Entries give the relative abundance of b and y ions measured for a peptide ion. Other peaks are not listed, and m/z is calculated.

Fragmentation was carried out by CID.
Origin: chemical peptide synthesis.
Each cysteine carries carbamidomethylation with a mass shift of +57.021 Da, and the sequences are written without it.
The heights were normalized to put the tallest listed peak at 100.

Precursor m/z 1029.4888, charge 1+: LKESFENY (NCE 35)
```
296.124 : 2 [y2]
371.229 : 11 [b3]
425.167 : 3 [y3]
458.261 : 4 [b4]
572.235 : 12 [y4]
605.329 : 30 [b5]
659.267 : 8 [y5]
734.372 : 83 [b6]
788.310 : 12 [y6]
848.415 : 100 [b7]
916.405 : 11 [y7]
```

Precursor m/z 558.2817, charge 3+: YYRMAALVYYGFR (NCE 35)
```
175.119 : 3 [y1]
271.640 : 7 [y4++]
322.187 : 7 [y2]
327.134 : 5 [b2]
343.160 : 1 [b5++]
353.171 : 38 [y5++]
378.679 : 2 [b6++]
379.209 : 54 [y3]
402.706 : 14 [y6++]
435.221 : 32 [b7++]
459.248 : 28 [y7++]
483.235 : 2 [b3]
484.755 : 68 [b8++]
494.766 : 6 [y8++]
530.285 : 35 [y9++]
542.272 : 69 [y4]
566.286 : 12 [b9++]
595.805 : 1 [y10++]
614.276 : 2 [b4]
647.818 : 46 [b10++]
673.856 : 2 [y11++]
676.329 : 12 [b11++]
685.313 : 4 [b5]
705.336 : 100 [y5]
749.863 : 3 [b12++]
756.350 : 7 [b6]
804.404 : 16 [y6]
869.434 : 30 [b7]
917.488 : 1 [y7]
968.502 : 25 [b8]
1131.566 : 3 [b9]
```

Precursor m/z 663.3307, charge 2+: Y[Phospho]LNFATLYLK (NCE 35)
```
260.197 : 13 [y2]
357.121 : 29 [b2]
423.260 : 50 [y3]
471.164 : 11 [b3]
485.274 : 3 [y8++]
536.344 : 36 [y4]
618.232 : 76 [b4]
637.392 : 62 [y5]
689.269 : 34 [b5]
708.429 : 100 [y6]
790.317 : 15 [b6]
855.497 : 67 [y7]
903.401 : 19 [b7]
969.540 : 79 [y8]
1066.464 : 18 [b8]
1082.625 : 1 [y9]
1179.549 : 21 [b9]
```

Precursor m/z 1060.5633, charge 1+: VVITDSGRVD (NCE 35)
```
446.236 : 2 [y4]
528.303 : 2 [b5]
533.268 : 98 [y5]
648.295 : 5 [y6]
672.356 : 1 [b7]
749.342 : 2 [y7]
828.457 : 100 [b8]
862.427 : 6 [y8]
927.526 : 74 [b9]
```

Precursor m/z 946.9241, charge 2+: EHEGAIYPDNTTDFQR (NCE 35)
```
396.151 : 3 [b3]
450.246 : 9 [y3]
506.722 : 21 [b9++]
524.210 : 8 [b5]
565.273 : 2 [y4]
637.294 : 25 [b6]
666.321 : 3 [y5]
767.368 : 3 [y6]
800.357 : 41 [b7]
813.873 : 3 [y14++]
881.411 : 16 [y7]
882.403 : 10 [y15++]
996.438 : 4 [y8]
1012.437 : 5 [b9]
1093.491 : 100 [y9]
1256.554 : 70 [y10]
1369.638 : 17 [y11]
1440.675 : 3 [y12]
1443.602 : 5 [b13]
1497.697 : 10 [y13]
1626.740 : 8 [y14]
1718.729 : 1 [b15]
```

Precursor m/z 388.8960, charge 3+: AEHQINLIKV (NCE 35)
```
118.086 : 6 [y1]
201.087 : 6 [b2]
233.606 : 3 [b4++]
236.678 : 14 [y4++]
246.181 : 25 [y2]
290.148 : 19 [b5++]
293.700 : 14 [y5++]
338.146 : 6 [b3]
347.169 : 59 [b6++]
350.242 : 9 [y6++]
359.265 : 97 [y3]
403.711 : 22 [b7++]
466.204 : 13 [b4]
472.349 : 100 [y4]
482.801 : 19 [y8++]
547.322 : 6 [y9++]
579.289 : 22 [b5]
586.392 : 52 [y5]
693.331 : 17 [b6]
806.416 : 3 [b7]
919.500 : 6 [b8]
```

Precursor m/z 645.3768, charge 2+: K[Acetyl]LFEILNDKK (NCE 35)
```
275.208 : 24 [y2]
284.197 : 24 [b2]
390.235 : 11 [y3]
430.248 : 1 [y7++]
431.265 : 21 [b3]
450.763 : 2 [b7++]
503.782 : 10 [y8++]
504.278 : 22 [y4]
508.277 : 4 [b8++]
560.308 : 22 [b4]
572.324 : 2 [b9++]
617.362 : 41 [y5]
673.392 : 12 [b5]
730.446 : 25 [y6]
786.476 : 10 [b6]
859.488 : 28 [y7]
900.519 : 7 [b7]
1006.557 : 100 [y8]
1015.546 : 35 [b8]
1119.641 : 8 [y9]
1143.641 : 8 [b9]
```

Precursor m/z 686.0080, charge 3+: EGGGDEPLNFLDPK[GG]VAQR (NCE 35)
```
303.178 : 2 [y2]
358.214 : 2 [y5++]
374.215 : 10 [y3]
406.741 : 100 [y6++]
416.141 : 2 [b5]
464.254 : 47 [y7++]
473.283 : 11 [y4]
520.796 : 12 [y8++]
545.184 : 5 [b6]
594.330 : 27 [y9++]
642.237 : 11 [b7]
651.352 : 18 [y10++]
707.894 : 5 [y11++]
715.421 : 8 [y5]
755.321 : 4 [b8]
756.420 : 94 [y12++]
792.370 : 2 [b14++]
812.474 : 23 [y6]
820.941 : 31 [y13++]
841.905 : 1 [b15++]
869.364 : 4 [b9]
877.423 : 2 [b16++]
878.455 : 12 [y14++]
906.966 : 4 [y15++]
927.501 : 7 [y7]
935.476 : 12 [y16++]
963.987 : 2 [y17++]
1016.432 : 2 [b10]
1040.585 : 2 [y8]
1129.516 : 2 [b11]
1244.543 : 5 [b12]
```

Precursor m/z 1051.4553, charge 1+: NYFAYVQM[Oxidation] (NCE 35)
```
294.112 : 2 [y2]
393.180 : 16 [y3]
425.182 : 10 [b3]
496.219 : 14 [b4]
556.244 : 24 [y4]
627.281 : 12 [y5]
659.282 : 38 [b5]
758.351 : 100 [b6]
774.349 : 24 [y6]
886.409 : 34 [b7]
937.412 : 6 [y7]
```

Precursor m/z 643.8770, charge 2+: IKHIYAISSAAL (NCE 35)
```
203.139 : 8 [y2]
242.186 : 5 [b2]
274.176 : 3 [y3]
361.208 : 8 [y4]
379.245 : 3 [b3]
420.261 : 3 [b7++]
448.240 : 16 [y5]
463.777 : 4 [b8++]
492.329 : 19 [b4]
507.293 : 11 [b9++]
523.287 : 6 [y10++]
542.811 : 38 [b10++]
561.324 : 14 [y6]
578.330 : 100 [b11++]
587.335 : 15 [y11++]
632.361 : 8 [y7]
655.393 : 11 [b5]
726.430 : 13 [b6]
795.425 : 15 [y8]
839.514 : 70 [b7]
908.509 : 5 [y9]
926.546 : 8 [b8]
1013.578 : 3 [b9]
1045.568 : 10 [y10]
1084.615 : 14 [b10]
1155.652 : 3 [b11]
```

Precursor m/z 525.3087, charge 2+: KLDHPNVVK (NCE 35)
```
230.150 : 3 [y4++]
242.186 : 4 [b2]
246.181 : 15 [y2]
247.640 : 3 [b4++]
296.166 : 3 [b5++]
345.250 : 4 [y3]
347.206 : 7 [y6++]
353.188 : 12 [b6++]
357.213 : 72 [b3]
402.722 : 36 [b7++]
404.719 : 12 [y7++]
452.256 : 57 [b8++]
459.293 : 14 [y4]
461.261 : 32 [y8++]
494.272 : 67 [b4]
556.345 : 71 [y5]
591.325 : 4 [b5]
693.404 : 100 [y6]
705.368 : 4 [b6]
804.436 : 35 [b7]
808.431 : 31 [y7]
903.505 : 79 [b8]
921.515 : 42 [y8]
```